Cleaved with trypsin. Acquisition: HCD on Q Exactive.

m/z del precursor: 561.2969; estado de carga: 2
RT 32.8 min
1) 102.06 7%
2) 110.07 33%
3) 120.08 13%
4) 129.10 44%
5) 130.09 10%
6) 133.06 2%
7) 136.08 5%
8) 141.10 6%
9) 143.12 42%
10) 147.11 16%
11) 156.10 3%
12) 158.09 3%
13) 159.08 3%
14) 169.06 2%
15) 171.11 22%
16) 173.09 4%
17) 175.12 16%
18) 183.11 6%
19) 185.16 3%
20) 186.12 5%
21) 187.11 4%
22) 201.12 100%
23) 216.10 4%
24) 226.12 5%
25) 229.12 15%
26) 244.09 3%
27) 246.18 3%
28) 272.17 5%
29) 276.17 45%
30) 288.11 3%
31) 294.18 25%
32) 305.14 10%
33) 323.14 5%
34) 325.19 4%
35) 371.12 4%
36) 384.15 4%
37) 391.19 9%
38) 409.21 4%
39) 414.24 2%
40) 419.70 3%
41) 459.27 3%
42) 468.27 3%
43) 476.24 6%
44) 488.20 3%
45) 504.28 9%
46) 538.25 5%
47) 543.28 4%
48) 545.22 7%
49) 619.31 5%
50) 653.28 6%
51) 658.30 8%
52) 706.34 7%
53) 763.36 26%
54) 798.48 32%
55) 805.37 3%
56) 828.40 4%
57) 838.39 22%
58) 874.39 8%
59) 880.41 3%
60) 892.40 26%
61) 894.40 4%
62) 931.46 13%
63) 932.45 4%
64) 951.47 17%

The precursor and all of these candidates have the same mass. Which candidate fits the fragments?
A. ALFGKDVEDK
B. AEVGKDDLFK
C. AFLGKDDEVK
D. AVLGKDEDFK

D fits best.

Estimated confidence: almost certain, 99%
What each peak is:
129.10  y1-H2O
143.12  a2
763.36  y6-H2O
294.18  y2
171.11  b2
838.39  y7
951.47  y8
147.11  y1
120.08  F immonium
130.09  y1-NH3
391.19  y6^2
102.06  E immonium
476.24  y8^2
653.28  y5
538.25  y4
828.40  b8
409.21  y3
419.70  y7^2
488.20  internal KDED
414.24  internal LGKD